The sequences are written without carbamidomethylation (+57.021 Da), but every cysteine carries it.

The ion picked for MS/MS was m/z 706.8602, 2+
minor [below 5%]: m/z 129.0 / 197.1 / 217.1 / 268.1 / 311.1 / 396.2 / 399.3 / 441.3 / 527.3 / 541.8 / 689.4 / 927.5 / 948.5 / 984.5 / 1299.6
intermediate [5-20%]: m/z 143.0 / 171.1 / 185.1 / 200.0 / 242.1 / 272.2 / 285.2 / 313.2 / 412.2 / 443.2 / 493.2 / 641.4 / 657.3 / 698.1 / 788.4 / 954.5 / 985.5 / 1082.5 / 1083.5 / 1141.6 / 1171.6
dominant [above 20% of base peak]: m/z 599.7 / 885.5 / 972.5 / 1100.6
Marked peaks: y1 +R[Label:13C(6)15N(4)] 185.1 | y3 +LN 412.2 | y4 +D 527.3 | y5 +N 641.4 | y6 +F 788.4 | y7 +P 885.5 | y7 2+ 443.2 | y8 +S 972.5 | y9 +Q 1100.6 | y10 +A 1171.6 | y12 +GA 1299.6 | b2 +LG 171.1 | b3 +A 242.1 | b4 +A 313.2 | b5 +Q 441.3 | y8-H2O 954.5 | y9-H2O 1082.5 | y9-NH3 1083.5 | y9-H2O 2+ 541.8 | b10-NH3 984.5 | a2 143.0 | a4 285.2 | prec-H2O 2+ 698.1
Putative IDs:
1. LGAAQSPFNDLNR[Label:13C(6)15N(4)] (very strong, 99%)
Chemical formula: C54[13C]6H95N15[15N]4O20 | Calculated mass: 1411.7083 Da | Share of listed intensity explained: 74% | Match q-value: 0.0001 | Species: Homo sapiens | Stretches of unproven order: L11-N12

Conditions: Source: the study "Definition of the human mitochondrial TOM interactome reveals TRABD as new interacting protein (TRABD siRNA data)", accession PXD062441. Sample source (organism): Homo sapiens. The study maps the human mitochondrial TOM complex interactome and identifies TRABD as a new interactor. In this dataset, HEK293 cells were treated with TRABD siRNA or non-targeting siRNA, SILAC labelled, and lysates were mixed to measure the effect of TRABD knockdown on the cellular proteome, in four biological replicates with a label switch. Recorded for this sample: strain: HEK293 Flp-In T-REx; material: whole cell lysate; medium: SILAC DMEM high glucose with 10% dialyzed FBS; time: 72 h after siRNA transfection; silac mix: TRABD siRNA versus non-targeting siRNA. The peptides result from digestion with trypsin. Spectra were recorded on Orbitrap Ascend using HCD fragmentation. The fragment scans are low resolution (about ±0.5 m/z).